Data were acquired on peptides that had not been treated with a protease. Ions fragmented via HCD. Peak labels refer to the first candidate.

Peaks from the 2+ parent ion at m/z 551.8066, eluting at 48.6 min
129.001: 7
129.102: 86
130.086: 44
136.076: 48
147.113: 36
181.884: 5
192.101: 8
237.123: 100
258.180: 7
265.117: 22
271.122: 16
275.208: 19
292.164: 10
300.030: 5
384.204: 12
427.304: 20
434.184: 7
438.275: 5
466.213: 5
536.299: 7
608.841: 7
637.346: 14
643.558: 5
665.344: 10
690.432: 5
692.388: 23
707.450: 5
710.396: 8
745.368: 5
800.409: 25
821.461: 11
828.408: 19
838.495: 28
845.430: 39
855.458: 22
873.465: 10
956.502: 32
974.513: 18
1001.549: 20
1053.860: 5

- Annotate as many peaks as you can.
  {"y(1)": 147.113, "y(2)": 275.208, "y(3)": 438.275, "y(5)": 707.450, "y(6)": 838.495, "y(7)": 1001.549, "b(2)": 265.117, "b(5)": 665.344, "b(6)": 828.408, "b(7)": 956.502, "y(1)-H2O": 129.102, "y(1)-NH3": 130.086, "y(2)-NH3": 258.180, "y(5)-NH3": 690.432, "y(6)-NH3": 821.461, "a(2)": 237.123, "a(5)": 637.346, "a(6)": 800.409, "YK internal": 292.164, "imm Y": 136.076}

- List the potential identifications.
  1. TYMRIYKK - very high, 99%

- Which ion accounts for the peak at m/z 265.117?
  At m/z 265.117: b(2), corresponding to the first 2 residues (TY), charge 1+.

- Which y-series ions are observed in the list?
  y1, y2, y3, y5, y6 and y7.